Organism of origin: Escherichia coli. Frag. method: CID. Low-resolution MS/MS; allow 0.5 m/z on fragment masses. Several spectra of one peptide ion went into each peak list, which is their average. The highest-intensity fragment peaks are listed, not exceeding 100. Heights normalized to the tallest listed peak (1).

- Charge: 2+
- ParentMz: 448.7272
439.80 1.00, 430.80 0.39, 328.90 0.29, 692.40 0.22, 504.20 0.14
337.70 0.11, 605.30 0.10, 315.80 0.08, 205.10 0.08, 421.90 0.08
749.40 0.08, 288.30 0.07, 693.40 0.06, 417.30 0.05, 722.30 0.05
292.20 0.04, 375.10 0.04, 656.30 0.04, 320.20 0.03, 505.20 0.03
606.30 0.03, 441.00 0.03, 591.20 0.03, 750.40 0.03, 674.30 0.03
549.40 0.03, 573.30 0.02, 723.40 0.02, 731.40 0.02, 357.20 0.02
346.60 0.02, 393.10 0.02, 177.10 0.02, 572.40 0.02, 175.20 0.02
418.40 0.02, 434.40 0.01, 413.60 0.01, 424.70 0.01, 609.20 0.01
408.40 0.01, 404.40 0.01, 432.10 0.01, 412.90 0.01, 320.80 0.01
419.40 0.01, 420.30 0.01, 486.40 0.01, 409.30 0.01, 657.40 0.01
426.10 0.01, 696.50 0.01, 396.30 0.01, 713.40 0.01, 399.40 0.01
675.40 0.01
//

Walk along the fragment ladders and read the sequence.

From precursor m/z 448.7272 and charge 2+, the neutral mass comes to 895.440 Da.

y series, C-terminal residue first, counted from water plus a proton (19.018):
y2 288.30: +269.28 = a gap that may be L/I + R (this step gives no order)
y3 417.30: +129.00 = E
y4 504.20: +86.90 = S
y5 605.30: +101.10 = T
y6 692.40: +87.10 = S
y7 749.40: +57.00 = G
How far from the last y ion to MH+? 147.05 = F

b series read N-terminus first; origin at a proton (1.007):
b2 205.10: +204.09 = a gap that may be C + T, or F + G, or G + M(+15.99) (this step gives no order)
b3 292.20: +87.10 = S
b? 722.30: +430.10 = an unresolved gap
Between the last b ion and the whole peptide (MH+ - H2O): 156.14 = R

Given the precursor mass, the b ion at 722.30 and the y ion at 288.30 break bonds that are 113.15 apart: L/I

Sequence matched: FGSTSELR (theoretical mass 895.440 Da). Caveat: nothing in these steps tells L from I.

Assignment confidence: confident, 99%
Explained peaks: 439.80 = prec-H2O^2 | 692.40 = y6 | 504.20 = y4 | 337.70 = y6-H2O^2 | 605.30 = y5 | 205.10 = b2 | 749.40 = y7 | 288.30 = y2 | 693.40 = y6 M+1 | 417.30 = y3 | 722.30 = b7 | 292.20 = b3 | 505.20 = y4 M+1 | 606.30 = y5 M+1 | 591.20 = b6-H2O | 750.40 = y7 M+1 | 674.30 = y6-H2O | 723.40 = b7 M+1 | 731.40 = y7-H2O | 418.40 = y3 M+1 | 675.40 = y6-H2O M+1